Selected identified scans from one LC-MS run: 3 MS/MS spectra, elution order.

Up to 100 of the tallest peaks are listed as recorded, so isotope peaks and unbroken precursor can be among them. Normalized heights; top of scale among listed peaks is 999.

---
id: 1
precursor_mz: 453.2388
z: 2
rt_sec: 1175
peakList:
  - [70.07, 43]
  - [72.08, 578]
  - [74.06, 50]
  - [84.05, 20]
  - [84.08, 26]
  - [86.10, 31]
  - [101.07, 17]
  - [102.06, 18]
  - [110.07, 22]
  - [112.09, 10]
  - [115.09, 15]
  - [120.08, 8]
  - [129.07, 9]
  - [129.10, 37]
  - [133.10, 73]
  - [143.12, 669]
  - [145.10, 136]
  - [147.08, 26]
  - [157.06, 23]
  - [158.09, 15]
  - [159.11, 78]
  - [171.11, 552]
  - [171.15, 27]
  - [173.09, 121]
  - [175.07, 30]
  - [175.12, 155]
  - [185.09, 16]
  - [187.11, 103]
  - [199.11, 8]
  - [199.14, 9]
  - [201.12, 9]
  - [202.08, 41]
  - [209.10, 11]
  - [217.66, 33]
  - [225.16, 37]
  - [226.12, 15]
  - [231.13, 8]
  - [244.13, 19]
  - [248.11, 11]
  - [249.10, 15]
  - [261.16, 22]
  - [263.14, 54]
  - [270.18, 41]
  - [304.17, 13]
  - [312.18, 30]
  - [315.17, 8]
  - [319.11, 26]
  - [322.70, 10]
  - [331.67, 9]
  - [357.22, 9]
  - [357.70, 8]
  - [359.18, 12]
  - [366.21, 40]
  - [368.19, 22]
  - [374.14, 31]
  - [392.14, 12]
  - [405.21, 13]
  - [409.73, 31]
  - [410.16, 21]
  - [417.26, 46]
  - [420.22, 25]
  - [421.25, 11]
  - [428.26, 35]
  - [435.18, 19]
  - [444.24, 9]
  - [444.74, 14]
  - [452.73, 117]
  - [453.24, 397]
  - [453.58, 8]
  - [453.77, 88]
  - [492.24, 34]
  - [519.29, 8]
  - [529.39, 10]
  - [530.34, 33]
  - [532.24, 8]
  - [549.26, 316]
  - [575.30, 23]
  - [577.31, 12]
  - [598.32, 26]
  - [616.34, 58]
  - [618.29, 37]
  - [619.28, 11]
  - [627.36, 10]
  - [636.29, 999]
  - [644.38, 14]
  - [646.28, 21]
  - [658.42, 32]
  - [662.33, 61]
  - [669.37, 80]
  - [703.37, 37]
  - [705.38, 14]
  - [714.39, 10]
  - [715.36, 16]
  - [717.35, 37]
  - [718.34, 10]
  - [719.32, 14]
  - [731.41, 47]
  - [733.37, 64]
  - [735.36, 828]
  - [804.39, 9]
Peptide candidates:
* AVVSGSTER - 0.99
Formula: C36H64N12O15; Share of listed intensity explained: 70%; Taxon: Homo sapiens
Fragment ions:
y1: 175.12
y2: 304.17
y3: 405.21
y4: 492.24
y5: 549.26
y6: 636.29
y7: 735.36
y7^2+: 368.19
b2: 171.11
b3: 270.18
b4: 357.22
y1-NH3: 158.09
y5-NH3: 532.24
y6-H2O: 618.29
y7-H2O: 717.35
y7-NH3: 718.34
y7-H2O^2+: 359.18
a2: 143.12
precursor^2+: 453.24
VS-CO internal: 159.11
VV-CO internal: 171.15
VS internal: 187.11
VV internal: 199.14
V immonium: 72.08
T immonium: 74.06
E-H2O immonium: 84.05
E immonium: 102.06
R-NH3 immonium: 112.09
Likely interfering peptide: TAASM(ox)GPVR/2 at m/z 453.23, with b2 173.09, b3 244.13, y4 428.26, y5 575.30, y6 662.33, y7 733.37

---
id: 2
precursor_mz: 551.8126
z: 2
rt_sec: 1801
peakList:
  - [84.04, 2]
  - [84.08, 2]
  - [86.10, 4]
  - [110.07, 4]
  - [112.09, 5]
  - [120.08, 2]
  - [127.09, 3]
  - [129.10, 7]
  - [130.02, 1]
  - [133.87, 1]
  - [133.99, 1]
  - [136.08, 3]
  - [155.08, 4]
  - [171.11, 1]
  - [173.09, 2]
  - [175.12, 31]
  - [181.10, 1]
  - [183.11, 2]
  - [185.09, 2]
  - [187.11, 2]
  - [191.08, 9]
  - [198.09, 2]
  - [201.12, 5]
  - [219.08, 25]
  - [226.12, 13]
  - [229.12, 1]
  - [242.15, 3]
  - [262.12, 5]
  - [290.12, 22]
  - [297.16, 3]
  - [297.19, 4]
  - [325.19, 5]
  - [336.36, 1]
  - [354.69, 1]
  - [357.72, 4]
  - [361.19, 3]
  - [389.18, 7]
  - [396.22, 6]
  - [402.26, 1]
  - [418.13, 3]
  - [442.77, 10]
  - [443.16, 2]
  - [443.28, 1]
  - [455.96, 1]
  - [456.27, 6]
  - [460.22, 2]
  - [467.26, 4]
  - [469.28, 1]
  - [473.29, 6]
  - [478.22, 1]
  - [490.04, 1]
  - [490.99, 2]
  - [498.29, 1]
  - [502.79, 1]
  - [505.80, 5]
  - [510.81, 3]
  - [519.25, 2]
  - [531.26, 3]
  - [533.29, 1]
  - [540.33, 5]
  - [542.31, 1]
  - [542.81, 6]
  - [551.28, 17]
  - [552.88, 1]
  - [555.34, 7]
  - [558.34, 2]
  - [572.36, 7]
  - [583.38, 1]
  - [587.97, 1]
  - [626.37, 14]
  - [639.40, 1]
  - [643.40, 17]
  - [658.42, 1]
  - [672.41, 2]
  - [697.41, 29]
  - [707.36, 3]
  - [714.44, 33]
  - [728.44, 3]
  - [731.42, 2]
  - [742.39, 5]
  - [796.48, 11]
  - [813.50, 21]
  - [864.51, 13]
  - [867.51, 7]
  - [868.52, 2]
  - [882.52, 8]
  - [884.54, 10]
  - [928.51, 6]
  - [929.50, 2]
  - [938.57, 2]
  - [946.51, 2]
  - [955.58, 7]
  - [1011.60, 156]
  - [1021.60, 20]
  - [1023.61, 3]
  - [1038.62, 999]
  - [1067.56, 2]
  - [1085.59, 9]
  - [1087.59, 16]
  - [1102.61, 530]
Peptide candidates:
* M(ox)AAVAAVAARR - 0.90
Formula: C45H83N17O13S; Share of listed intensity explained: 39%; Taxon: Homo sapiens
Fragment ions:
y1: 175.12
y3: 402.26
y4: 473.29
y5: 572.36
y6: 643.40
y7: 714.44
y7^2+: 357.72
y8: 813.50
y9: 884.54
y9^2+: 442.77
y10: 955.58
b2: 219.08
b3: 290.12
b4: 389.18
b5: 460.22
b6: 531.26
b10: 928.51
y4-NH3: 456.27
y5-NH3: 555.34
y6-NH3: 626.37
y7-NH3: 697.41
y8-NH3: 796.48
b2-CH4SO: 155.08
b3-CH4SO: 226.12
b4-CH4SO: 325.19
b5-CH4SO: 396.22
b6-CH4SO: 467.26
b10-CH4SO: 864.51
a2: 191.08
a3: 262.12
a4: 361.19
precursor-H2O^2+: 542.81
precursor: 1102.61
R-NH3 immonium: 112.09
y9^2+ isotope: 443.28

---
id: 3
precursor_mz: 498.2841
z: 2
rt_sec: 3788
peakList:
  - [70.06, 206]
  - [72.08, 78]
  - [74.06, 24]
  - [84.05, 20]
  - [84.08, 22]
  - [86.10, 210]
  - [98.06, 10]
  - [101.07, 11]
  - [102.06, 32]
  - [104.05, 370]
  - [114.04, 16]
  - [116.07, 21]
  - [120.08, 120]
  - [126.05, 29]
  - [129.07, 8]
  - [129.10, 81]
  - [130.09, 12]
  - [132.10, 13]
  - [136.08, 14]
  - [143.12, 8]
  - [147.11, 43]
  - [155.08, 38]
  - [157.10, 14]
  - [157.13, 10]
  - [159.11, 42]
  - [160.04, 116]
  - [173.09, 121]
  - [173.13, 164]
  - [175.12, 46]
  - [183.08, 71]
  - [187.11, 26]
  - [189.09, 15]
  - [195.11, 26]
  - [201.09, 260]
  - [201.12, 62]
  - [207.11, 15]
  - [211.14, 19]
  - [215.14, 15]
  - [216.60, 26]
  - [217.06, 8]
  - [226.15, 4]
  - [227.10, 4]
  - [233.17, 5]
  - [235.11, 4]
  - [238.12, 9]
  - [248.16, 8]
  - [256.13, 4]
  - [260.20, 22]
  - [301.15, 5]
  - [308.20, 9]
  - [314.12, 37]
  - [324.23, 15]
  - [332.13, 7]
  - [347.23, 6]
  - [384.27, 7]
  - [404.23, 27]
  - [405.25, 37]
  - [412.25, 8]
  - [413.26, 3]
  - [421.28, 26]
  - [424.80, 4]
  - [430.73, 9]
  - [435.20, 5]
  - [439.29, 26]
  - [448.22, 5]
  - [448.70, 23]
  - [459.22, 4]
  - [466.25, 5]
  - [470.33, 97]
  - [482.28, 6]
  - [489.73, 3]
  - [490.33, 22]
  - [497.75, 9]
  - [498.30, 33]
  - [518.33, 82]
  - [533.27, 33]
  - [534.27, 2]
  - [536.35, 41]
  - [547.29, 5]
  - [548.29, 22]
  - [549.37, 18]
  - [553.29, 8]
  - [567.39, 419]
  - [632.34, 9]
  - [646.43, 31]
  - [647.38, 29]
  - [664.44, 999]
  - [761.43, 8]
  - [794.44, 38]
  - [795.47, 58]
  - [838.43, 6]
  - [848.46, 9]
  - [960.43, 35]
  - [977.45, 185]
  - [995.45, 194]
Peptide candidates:
* EAMPPPLLK - 0.99
Formula: C46H78N10O12S; Share of listed intensity explained: 62%; Taxon: Homo sapiens
Fragment ions:
y1: 147.11
y2: 260.20
y4: 470.33
y5: 567.39
y6: 664.44
b2: 201.09
b3: 332.13
y1-H2O: 129.10
y1-NH3: 130.09
b2-H2O: 183.08
b3-H2O: 314.12
a1: 102.06
a2: 173.09
PP internal: 195.11
PL internal: 211.14
PPL internal: 308.20
PLL internal: 324.23
PPLL internal: 421.28
PPPLL internal: 518.33
P immonium: 70.06
E-H2O immonium: 84.05
K-NH3 immonium: 84.08
L/I immonium: 86.10
M immonium: 104.05

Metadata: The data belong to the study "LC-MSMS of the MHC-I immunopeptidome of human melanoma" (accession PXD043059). Taxon: Homo sapiens. Sample conditions: extract: MHC class I immunoprecipitated peptides. These peptides were analyzed without prior protease digestion. The spectra were recorded on orbitrap.